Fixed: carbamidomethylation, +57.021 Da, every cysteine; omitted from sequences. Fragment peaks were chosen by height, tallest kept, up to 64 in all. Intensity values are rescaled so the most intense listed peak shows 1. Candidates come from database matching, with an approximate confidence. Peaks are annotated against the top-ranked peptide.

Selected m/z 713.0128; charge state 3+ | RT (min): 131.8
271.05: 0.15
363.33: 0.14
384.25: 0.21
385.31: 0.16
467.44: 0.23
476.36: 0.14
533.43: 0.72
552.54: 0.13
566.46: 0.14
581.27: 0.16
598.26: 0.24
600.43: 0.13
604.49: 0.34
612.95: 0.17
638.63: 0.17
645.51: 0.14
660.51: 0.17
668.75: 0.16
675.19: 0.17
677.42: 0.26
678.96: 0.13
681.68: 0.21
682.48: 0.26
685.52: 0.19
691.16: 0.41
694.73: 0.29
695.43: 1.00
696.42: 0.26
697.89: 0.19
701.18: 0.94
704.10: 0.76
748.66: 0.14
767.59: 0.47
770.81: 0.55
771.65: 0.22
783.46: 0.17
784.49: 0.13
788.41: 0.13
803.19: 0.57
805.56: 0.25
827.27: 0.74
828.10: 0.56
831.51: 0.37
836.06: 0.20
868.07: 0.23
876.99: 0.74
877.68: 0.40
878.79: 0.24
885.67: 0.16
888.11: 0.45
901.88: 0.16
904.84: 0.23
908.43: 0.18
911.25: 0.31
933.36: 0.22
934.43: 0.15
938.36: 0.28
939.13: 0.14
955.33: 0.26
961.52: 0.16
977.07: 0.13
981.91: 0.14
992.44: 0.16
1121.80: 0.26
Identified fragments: 533.43 y5, 803.19 b17++ or y16++, 767.59 b16++, 888.11 b19++, 831.51 b18++, 604.49 y6, 911.25 y19++, 938.36 b20++, 961.52 b10, 476.36 y4, 981.91 b21++, 363.33 y3, 645.51 y13++, 788.41 y8, 552.54 b12++
Proposed peptides:
1. NAMGASNAMIAADMALAGITSR (prob. 0.90)
PTMs: none; Chemical formula: C86H149N27O30S3; Error: +1.9 ppm; Matched intensity: 25%; Source protein: Probable L-serine dehydratase, alpha chain (sdaAA, O34607); Protein's organism: Bacillus subtilis; Measured neutral mass: 2136.017 Da

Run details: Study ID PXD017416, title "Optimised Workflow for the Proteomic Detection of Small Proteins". This sample is of Bacillus subtilis subsp. subtilis str. 168 origin. Experimental condition: strain: 168 trp+; material: cells; extract: trypsin digest; method: LTQ Orbitrap Elite, CID. The protease here was trypsin. Ions fragmented via CID. The fragment scans are low resolution (about ±0.5 m/z).